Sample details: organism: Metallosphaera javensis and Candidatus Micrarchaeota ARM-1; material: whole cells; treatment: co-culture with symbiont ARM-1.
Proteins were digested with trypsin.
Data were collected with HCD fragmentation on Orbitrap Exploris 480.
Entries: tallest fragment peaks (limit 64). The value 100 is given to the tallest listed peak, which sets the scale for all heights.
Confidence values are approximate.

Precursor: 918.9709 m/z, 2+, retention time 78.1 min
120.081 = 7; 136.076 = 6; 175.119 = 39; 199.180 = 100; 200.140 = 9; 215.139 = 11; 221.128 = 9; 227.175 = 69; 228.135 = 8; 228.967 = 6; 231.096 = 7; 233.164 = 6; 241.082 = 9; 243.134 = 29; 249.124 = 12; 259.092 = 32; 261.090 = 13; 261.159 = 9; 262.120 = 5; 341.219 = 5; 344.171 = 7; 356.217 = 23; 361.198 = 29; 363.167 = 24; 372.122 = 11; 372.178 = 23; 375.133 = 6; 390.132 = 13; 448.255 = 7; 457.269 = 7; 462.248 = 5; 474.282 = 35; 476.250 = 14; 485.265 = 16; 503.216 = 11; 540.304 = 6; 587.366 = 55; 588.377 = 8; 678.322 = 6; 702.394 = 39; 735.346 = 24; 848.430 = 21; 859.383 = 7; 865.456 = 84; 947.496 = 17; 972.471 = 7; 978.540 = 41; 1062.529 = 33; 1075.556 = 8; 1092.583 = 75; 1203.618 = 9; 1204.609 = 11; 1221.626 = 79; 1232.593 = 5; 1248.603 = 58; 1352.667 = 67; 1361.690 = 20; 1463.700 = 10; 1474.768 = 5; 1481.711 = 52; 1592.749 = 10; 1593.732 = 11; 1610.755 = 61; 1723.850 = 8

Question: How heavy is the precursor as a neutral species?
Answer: Subtract 1.00728 from the m/z and multiply the result by 2: 1835.927 Da.

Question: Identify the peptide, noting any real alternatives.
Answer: TFNLLWDVIGSEVGMR (confidence 99%)

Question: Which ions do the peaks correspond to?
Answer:
175.119 y1
462.248 y4
678.322 y6
735.346 y7
848.430 y8
947.496 y9
1062.529 y10
1248.603 y11
1361.690 y12
249.124 b2
363.167 b3
476.250 b4
1474.768 b13
221.128 a2
448.255 a4
341.219 NLL internal
120.081 Imm-F

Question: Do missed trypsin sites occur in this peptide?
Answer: No missed cleavages.

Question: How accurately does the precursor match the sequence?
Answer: Against the calculated m/z of 918.9693, the error is +1.8 ppm.